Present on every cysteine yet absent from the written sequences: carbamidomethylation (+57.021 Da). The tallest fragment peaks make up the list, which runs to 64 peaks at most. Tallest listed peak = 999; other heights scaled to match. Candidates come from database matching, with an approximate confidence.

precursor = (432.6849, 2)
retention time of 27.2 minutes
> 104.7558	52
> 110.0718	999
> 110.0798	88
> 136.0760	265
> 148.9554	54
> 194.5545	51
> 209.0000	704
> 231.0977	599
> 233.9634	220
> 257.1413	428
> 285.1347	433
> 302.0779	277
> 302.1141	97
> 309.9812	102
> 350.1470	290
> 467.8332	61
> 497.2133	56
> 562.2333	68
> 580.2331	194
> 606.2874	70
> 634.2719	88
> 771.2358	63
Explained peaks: {"imm H": 110.0718, "y2": 231.0977, "a2": 257.1413, "b2": 285.1347, "y3-H2O": 350.1470, "b4": 497.2133, "y5-H2O": 562.2333, "y5": 580.2331, "b5": 634.2719}
Match: HFPDHPD
Certainty: 80%
Competing matches: none found

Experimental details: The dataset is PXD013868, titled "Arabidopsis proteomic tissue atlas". The material is from Arabidopsis thaliana. Atlas of the proteome and phosphoproteome of 30 tissues of Arabidopsis thaliana Col-0, with protein complex profiling by size-exclusion chromatography in leaf, flower and root, and a seed protein chase experiment with cycloheximide or MG132 over 8 to 24 h. Each sample was deeply fractionated offline, so runs are fractions of samples. Tissues homogenized, trypsin digested; full proteome fractionated by hydrophilic strong anion exchange (24 fractions), phosphopeptides IMAC-enriched and basic RP fractionated; native SEC (Superose 6, 80 fractions); DDA on Q Exactive HF. Sample details: strain: Columbia-0; genotype: wild type. Enzymatic digestion was performed using trypsin. Fragmentation was carried out by HCD, with Q Exactive HF as the instrument.